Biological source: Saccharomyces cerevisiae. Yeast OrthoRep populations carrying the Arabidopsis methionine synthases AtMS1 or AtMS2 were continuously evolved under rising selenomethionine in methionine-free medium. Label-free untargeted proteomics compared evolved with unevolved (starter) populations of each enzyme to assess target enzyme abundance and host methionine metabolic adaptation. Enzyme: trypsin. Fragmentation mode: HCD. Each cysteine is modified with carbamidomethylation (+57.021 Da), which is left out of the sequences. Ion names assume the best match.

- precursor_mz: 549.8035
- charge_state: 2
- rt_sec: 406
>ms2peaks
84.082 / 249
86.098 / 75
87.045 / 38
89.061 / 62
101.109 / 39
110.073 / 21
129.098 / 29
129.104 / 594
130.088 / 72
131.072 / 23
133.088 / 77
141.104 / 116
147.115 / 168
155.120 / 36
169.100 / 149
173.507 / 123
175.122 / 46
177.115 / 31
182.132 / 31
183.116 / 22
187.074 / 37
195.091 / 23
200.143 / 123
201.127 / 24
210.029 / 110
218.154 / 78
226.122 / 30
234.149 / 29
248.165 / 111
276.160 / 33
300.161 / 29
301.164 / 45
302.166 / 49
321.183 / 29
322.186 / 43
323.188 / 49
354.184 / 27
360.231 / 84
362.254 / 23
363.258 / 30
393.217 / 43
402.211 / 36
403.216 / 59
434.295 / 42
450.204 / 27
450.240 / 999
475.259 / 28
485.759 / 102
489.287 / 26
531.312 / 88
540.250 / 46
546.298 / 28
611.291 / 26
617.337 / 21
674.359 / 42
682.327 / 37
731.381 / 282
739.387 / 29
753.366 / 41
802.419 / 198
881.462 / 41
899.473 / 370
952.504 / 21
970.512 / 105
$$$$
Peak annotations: 147.115 y1 +K, 218.154 y2 +A, 360.231 y4 +AA, 475.259 y5 +D, 546.298 y6 +A, 617.337 y7 +A, 674.359 y8 +G, 731.381 y9 +G, 802.419 y10 +A, 899.473 y11 +P, 450.240 y11^2, 970.512 y12 +A, 485.759 y12^2, 200.143 b2 +KA, 739.387 b9, 881.462 b11 +AA, 952.504 b12 +A, 129.104 y1-18, 130.088 y1-17, 201.127 y2-17, 182.132 b2-18, 183.116 b2-17, 101.109 a1, 141.104 int AP-28, 169.100 int AP, 187.074 int AD, 226.122 int PAG, 354.184 int PAGGA, 84.082 imm. K-17
Likeliest peptide: KAPAGGAADAAAK (almost certain, 99%)
PTMs: none | Calculated mass: 1097.5829 Da | Cleavages seen: 11 of 12 | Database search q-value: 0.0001 | Measured neutral mass: 1097.592 Da | Stretches of unproven order: none